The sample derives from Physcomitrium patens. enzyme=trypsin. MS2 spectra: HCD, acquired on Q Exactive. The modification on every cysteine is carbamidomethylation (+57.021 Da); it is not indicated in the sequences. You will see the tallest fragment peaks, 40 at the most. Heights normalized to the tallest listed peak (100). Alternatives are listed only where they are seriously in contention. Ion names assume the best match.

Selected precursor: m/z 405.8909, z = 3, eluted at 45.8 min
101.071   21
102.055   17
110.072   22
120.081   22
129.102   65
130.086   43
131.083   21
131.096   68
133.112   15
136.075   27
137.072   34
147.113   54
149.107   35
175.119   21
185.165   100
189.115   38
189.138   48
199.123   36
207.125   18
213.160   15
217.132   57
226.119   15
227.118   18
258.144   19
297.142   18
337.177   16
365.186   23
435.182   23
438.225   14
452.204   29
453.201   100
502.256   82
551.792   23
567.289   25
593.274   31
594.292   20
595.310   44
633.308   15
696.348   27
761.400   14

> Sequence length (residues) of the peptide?
11 amino acid residues.

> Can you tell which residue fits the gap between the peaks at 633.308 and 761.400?
Observed 128.092, residue mass 128.095, matched to lysine (K).

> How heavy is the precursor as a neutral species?
In daltons, 1214.651, from (m/z − 1.00728) × 3.

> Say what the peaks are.
185.165 -> a2+, 502.256 -> y9++, 129.102 -> y1-H2O+, 147.113 -> y1+, 130.086 -> y1-NH3+, 551.792 -> y10++, 258.144 -> y2-H2O+, 102.055 -> immonium E, 213.160 -> b2+, 633.308 -> y5+, 438.225 -> y7++, 761.400 -> y6+

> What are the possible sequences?
IVGANKDELEK, near certain

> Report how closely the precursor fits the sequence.
From the calculated m/z, 405.8908, an error of +0.2 ppm follows.

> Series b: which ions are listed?
b2.

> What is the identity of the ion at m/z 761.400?
m/z 761.400 corresponds to y6+, i.e. the last 6 residues (KDELEK), charge 1+.

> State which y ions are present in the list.
y1, y5, y6, y7, y9 and y10.